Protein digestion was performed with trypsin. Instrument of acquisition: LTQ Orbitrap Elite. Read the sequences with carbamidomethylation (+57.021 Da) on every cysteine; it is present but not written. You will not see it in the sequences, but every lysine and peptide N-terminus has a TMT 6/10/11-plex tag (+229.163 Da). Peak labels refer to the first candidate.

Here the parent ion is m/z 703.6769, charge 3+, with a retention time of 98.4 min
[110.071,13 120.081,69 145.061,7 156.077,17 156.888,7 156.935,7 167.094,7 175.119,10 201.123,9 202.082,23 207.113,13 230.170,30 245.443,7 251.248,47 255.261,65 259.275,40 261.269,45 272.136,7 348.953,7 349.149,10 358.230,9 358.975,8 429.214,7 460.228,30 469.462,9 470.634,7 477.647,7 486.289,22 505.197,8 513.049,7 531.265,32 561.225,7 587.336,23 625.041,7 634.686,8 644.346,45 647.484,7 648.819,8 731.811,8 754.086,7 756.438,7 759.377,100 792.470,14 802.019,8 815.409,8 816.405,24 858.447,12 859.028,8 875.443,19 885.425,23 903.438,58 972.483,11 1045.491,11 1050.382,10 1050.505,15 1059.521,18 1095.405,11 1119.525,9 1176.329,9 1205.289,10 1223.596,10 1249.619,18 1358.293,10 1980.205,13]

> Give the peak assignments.
y1 +R	175.119
y4 +GNN	460.228
y5 +A	531.265
y6 +I	644.346
y8 +VD	858.447
y9 +N	972.483
y10 +S	1059.521
b1 +Q	358.230
b2 +Q	486.289
b3 +T	587.336
b5 +N(+0.98)G	759.377
b6 +G	816.405
b7 +S	903.438
b8 +F	1050.505
y2-NH3	272.136
b7-H2O	885.425
b9-H2O	1119.525
a7	875.443
internal GS	145.061
internal SN	202.082
internal FSN	349.149
imm(F)	120.081
tag ion	230.170

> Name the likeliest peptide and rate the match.
QQTN(+0.98)GGSFSNVDIAGNNR (prob. 0.95)

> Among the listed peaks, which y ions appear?
y1, y4, y5, y6, y8, y9 and y10.

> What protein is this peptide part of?
Hemicentin (MGAL_10B052986, A0A8B6GHQ6), residues 1205 to 1222; number of other genes with the same peptide: 1.

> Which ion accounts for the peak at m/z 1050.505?
m/z 1050.505 is assigned as b8, that is, the first 8 residues (QQTNGGSF), charge 1+.

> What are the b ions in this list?
b1, b2, b3, b5, b6, b7 and b8.